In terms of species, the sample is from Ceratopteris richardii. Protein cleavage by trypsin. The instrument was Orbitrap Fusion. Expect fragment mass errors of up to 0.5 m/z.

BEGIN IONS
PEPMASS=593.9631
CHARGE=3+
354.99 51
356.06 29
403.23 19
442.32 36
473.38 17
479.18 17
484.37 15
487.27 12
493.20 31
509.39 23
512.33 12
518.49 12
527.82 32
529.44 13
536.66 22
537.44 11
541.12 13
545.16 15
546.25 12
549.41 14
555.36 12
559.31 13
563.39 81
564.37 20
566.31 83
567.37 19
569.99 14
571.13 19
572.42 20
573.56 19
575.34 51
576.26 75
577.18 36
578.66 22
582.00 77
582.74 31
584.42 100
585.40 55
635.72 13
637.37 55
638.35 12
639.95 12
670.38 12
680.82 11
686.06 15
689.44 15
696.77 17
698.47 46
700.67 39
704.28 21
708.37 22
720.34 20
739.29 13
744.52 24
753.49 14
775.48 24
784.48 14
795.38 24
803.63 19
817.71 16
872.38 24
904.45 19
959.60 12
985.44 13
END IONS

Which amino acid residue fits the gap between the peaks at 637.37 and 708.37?
The distance between the peaks is 71.00, which fits the residue mass of alanine (A), 71.04.

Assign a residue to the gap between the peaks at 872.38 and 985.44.
The distance between the peaks is 113.06, which fits the residue mass of leucine or isoleucine (L/I), 113.08.

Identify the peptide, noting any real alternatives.
VDVDQLSDISAAYEVR
Probability correct: 99%

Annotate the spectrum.
y3 at 403.23 | b9++ at 493.20 | y9++ at 512.33 | b10-H2O++ at 527.82 | b11-H2O++ at 563.39 | y4 at 566.31 | y4 isotope at 567.37 | b11++ at 572.42 | y5 at 637.37 | y5 isotope at 638.35 | b6 at 670.38 | b13++ at 689.44 | y6 at 708.37 | y7 at 795.38 | b15++ at 803.63 | b8 at 872.38 | b9 at 985.44

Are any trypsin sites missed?
None present.

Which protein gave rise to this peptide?
Thioredoxin domain-containing protein (KP509_02G027000, A0A8T2VBV0), residues 63 to 78.

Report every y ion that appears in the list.
y3, y4, y5, y6, y7 and y9.